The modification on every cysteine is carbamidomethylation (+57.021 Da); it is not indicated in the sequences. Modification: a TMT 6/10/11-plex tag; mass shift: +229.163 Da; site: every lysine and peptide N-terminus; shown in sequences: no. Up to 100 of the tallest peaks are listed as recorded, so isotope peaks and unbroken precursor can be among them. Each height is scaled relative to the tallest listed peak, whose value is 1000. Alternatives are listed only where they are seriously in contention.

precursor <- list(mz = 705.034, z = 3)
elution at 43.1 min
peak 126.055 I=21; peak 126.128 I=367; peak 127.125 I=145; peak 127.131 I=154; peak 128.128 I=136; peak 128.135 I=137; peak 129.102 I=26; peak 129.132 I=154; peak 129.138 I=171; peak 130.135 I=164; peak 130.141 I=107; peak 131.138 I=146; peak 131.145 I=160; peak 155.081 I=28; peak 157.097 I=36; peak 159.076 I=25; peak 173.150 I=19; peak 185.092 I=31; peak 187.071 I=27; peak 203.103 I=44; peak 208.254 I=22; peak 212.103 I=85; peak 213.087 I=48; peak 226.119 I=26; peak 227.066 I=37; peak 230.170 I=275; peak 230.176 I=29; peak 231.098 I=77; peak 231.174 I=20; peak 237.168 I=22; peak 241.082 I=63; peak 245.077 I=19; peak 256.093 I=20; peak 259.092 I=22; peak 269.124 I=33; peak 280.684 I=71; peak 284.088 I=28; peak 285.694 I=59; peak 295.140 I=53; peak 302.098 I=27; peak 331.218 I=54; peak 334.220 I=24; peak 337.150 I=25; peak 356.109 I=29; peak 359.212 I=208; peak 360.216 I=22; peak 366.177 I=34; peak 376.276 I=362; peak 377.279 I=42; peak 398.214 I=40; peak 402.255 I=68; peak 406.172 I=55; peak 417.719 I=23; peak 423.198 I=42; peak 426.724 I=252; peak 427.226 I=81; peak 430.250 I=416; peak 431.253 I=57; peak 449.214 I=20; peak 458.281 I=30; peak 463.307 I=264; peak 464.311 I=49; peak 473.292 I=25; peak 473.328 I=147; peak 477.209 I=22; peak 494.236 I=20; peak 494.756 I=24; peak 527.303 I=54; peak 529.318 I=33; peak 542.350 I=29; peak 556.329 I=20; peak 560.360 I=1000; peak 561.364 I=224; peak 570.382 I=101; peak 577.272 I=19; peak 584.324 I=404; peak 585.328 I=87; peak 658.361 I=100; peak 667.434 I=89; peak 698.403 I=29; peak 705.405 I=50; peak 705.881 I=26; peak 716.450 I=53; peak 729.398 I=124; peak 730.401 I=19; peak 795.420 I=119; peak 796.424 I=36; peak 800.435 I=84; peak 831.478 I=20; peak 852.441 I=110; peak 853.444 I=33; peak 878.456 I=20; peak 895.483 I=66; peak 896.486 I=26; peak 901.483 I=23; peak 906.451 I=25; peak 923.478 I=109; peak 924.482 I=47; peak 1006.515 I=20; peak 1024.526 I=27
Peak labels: {"376.28": "y1 +K", "463.31": "y2 +S", "560.36": "y3 +P", "280.68": "y3²⁺", "716.45": "y5 +GV", "831.48": "y6 +D", "359.21": "b1 +E", "430.25": "b2 +A", "527.30": "b3 +P", "584.32": "b4 +G", "795.42": "b6 +PN", "852.44": "b7 +G", "923.48": "b8 +A", "1024.53": "b9 +T", "542.35": "y3-H2O", "906.45": "b8-NH3", "1006.52": "b9-H2O", "331.22": "a1", "402.26": "a2", "556.33": "a4", "895.48": "a8", "129.10": "int. GV-CO", "155.08": "int. PG", "157.10": "int. GV", "185.09": "int. PS", "203.10": "int. TE-CO", "212.10": "int. PN", "213.09": "int. TE-H2O", "226.12": "int. APG", "227.07": "int. ED-H2O", "231.10": "int. TE", "241.08": "int. EE-H2O", "245.08": "int. ED", "259.09": "int. EE", "269.12": "int. GPN", "284.09": "int. EDG-H2O", "302.10": "int. EDG", "366.18": "int. PGPN", "423.20": "int. PGPNG", "494.24": "int. PGPNGA", "230.17": "tag ion", "126.13": "reporter", "127.13": "reporter", "127.13": "reporter", "128.13": "reporter", "128.14": "reporter", "129.13": "reporter", "129.14": "reporter", "130.14": "reporter", "130.14": "reporter", "131.14": "reporter", "131.15": "reporter", "231.17": "tag ion+i", "360.22": "b1+i", "377.28": "y1+i", "431.25": "b2+i", "464.31": "y2+i", "561.36": "y3+i", "585.33": "b4+i", "796.42": "b6+i", "853.44": "b7+i", "896.49": "a8+i", "924.48": "b8+i"}
Likeliest peptide: EAPGPNGATEEDGVPSK
Reliability: confident
Modified residues: only the fixed ones
Elemental formula: C84[13C]8H147N21[15N]2O33
Theoretical neutral mass: 2112.0741 Da
Cleavages seen: 13 of 16
Protein match: Choline-phosphate cytidylyltransferase A (PCYT1A, P49585)
Protein's organism: Homo sapiens
Precursor neutral mass: 2112.080 Da
Looks chimeric with: EVAEAATGEDASSPPPK (3+), giving b2 458.28, y2 473.33, b3 529.32, y3 570.38, b4 658.36, y4 667.43, b5 729.40, b6 800.44, b7 901.48

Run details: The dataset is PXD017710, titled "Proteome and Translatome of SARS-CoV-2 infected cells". Sample organism: Homo sapiens. Conditions of this sample: run type: fraction series; material: cells; fraction: 1. Cleaved with trypsin. How were the spectra acquired? On Q Exactive HF, using HCD.